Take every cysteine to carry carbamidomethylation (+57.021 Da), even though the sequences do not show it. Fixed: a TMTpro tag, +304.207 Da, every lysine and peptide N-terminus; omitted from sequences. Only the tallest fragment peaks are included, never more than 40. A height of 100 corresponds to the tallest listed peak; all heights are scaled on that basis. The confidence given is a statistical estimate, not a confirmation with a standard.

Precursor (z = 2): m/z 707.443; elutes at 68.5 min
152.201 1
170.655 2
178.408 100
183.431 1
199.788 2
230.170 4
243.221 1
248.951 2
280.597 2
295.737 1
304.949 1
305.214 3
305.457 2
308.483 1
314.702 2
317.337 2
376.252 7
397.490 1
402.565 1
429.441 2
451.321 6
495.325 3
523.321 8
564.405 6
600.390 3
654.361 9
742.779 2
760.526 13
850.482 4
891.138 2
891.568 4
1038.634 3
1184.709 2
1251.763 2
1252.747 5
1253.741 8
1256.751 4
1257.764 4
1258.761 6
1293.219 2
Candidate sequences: {"AFMPVLK": "very high"}
Monoisotopic mass: 1412.8711 Da
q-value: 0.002
Protein match: Protein transport protein Sec31A (SEC31A, O94979)
Residues: 1203-1209
Precursor neutral mass: 1412.871 Da
Marked peaks: 305.21 intact tag, 376.25 b1, 451.32 y1, 495.33 a2, 523.32 b2, 564.41 y2, 654.36 b3, 760.53 y4, 850.48 b5, 891.57 y5, 1038.63 y6

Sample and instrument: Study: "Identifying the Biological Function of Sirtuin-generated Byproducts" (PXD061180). The sample comes from Homo sapiens. Sample details: strain: HCT116; material: cell lysate; extract: soluble fraction after 48-58 °C heat gradient; multiplexed treatments: water control, O-acetyl-ADP-ribose, ADP-ribose, nicotinamide, NAD, AMP (1 mM each). Digestion protease: trypsin. Fragment spectra were generated by HCD and measured on Orbitrap Fusion Lumos.